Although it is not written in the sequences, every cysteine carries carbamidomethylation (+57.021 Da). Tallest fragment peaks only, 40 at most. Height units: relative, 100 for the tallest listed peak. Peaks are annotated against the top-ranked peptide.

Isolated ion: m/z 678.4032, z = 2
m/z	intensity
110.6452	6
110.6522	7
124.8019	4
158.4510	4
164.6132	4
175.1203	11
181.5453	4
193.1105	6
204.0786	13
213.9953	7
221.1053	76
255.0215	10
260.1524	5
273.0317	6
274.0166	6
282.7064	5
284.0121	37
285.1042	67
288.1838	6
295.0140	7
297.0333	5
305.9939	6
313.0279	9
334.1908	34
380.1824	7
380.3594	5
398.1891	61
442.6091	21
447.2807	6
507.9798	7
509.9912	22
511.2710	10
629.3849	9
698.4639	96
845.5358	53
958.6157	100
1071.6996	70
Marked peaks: y(1) 175.1203, b(2)-CH4SO 221.1053, b(2) 285.1042, b(3)-CH4SO 334.1908, b(3)-H2O 380.1824, b(3) 398.1891, b(4) 511.2710, y(6) 698.4639, y(7) 845.5358, y(8) 958.6157, y(9) 1071.6996
What it could be:
1) M(+15.99)HLLFPLTLVR, 0.99
Modified residues: oxidation on M1 | Calculated mass: 1354.7795 Da | Share of listed intensity explained: 72% | Cleavages seen: 5 of 10 | Observed mass: 1354.792 Da | Residues the ladder does not order: M1-H2, P6-V10

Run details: Taxon: Homo sapiens. The enzyme used for digestion was trypsin. Which fragmentation method? HCD.